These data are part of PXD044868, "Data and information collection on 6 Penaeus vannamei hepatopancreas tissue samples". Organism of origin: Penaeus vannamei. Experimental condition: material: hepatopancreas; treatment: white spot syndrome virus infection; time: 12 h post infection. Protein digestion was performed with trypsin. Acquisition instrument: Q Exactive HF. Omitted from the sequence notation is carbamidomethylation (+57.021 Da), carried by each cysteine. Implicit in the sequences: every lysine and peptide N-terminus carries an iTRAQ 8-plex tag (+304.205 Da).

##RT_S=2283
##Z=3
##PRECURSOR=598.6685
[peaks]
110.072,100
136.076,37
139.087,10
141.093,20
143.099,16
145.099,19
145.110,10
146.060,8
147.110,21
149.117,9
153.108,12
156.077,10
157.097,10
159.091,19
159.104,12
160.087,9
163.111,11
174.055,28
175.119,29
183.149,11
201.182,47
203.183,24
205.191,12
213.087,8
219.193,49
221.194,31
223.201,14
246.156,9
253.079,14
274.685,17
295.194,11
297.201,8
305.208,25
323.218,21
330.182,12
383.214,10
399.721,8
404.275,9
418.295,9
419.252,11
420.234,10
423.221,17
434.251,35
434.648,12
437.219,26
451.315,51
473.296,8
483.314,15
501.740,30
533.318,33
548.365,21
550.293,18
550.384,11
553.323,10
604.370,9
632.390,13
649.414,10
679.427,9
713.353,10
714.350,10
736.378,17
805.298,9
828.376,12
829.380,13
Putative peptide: NMWHEIEVK
Confidence in the match: almost certain, 99%
Formula: C67[13C]14H128N20[15N]2O21S
Calculated monoisotopic mass: 1792.9755 Da
Error: +4.5 ppm
Backbone bonds with an ion: 8 of 8
From protein: Uncharacterized protein (C7M84_024661, A0A3R7NAX5)
Species: Penaeus vannamei
Order not fixed by the main ion series: none
Fragment ions: immonium H at 110.072, immonium W at 159.091, b1 at 419.252, b4^2 at 437.219, y1 at 451.315, b5^2 at 501.740, b2 at 550.293, y2 at 550.384, y3 at 679.427, b3 at 736.378